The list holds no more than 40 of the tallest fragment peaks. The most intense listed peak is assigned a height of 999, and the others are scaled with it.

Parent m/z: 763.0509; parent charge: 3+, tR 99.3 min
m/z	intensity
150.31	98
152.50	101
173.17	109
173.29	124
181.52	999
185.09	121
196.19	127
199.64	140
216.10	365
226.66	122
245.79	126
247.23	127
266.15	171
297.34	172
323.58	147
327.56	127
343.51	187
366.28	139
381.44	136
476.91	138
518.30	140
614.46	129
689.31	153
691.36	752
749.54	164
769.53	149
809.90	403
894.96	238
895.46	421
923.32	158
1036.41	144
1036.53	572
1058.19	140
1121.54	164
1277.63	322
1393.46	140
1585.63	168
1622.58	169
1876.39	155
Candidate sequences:
1) SQPSVGIAGNVGVDLHFDATFR (prob. 60%)
Marked peaks: b2 (216.10); y20+++ (691.36); y15++ (809.90); y17++ (894.96); y17++ iso1 (895.46); y20++ (1036.53); y9 (1121.54); y11 (1277.63)

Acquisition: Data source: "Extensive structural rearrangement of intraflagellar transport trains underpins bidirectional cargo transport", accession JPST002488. Source organism: Chlamydomonas reinhardtii. The sample: strain: CC-4422 (dhc1b-3, mt+); genotype: dhc1b-3 temperature-sensitive dynein-2 heavy chain mutant; material: cilia; treatment: 34 °C for 10 hours, in situ DSSO cross-linking; medium: Tris-acetate-phosphate (TAP); extract: DSSO cross-linked peptides, size exclusion chromatography fraction; fraction: SEC B2. Protease for the digest: trypsin. Data acquired on Orbitrap Eclipse.